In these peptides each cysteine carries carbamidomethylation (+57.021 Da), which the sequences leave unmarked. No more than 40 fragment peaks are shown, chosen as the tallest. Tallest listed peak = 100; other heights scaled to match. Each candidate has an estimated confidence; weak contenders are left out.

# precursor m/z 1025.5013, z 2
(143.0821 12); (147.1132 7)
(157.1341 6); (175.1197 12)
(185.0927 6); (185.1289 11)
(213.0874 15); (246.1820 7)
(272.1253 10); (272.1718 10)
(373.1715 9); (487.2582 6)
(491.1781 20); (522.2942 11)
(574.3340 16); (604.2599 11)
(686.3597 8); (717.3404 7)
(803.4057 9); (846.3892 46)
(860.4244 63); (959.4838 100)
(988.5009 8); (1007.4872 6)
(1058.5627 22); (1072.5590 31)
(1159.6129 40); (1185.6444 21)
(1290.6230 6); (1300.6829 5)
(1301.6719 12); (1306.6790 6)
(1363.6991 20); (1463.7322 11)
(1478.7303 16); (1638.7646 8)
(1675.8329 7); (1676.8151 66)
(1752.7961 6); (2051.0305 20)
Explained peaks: 175.1197 (y1); 574.3340 (y6); 803.4057 (y9); 860.4244 (y10); 959.4838 (y11); 1058.5627 (y12); 1159.6129 (y13); 1306.6790 (y14); 1363.6991 (y15); 1478.7303 (y16); 1638.7646 (y17); 1752.7961 (y18); 185.1289 (b2); 157.1341 (a2); 143.0821 (internal AA)
Proposed sequence: ALLNCDGFTVVGGGDSAAAVR
Match confidence: near certain, 99%
Modified residues: only the fixed ones; Matched intensity: 49%; Protein's organism: Streptomyces rimosus; Observed mass: 2048.988 Da; Order not shown by the fragments: A1-L2, G13-D15, S16-V20

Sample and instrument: Biological source: Streptomyces rimosus subsp. rimosus. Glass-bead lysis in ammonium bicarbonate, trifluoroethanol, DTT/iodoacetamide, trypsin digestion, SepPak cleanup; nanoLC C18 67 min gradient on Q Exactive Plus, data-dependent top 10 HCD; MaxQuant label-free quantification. Experimental condition: material: cells. Proteins were cut into peptides with trypsin. The software merged each recognised isotope cluster into one peak at charge 1.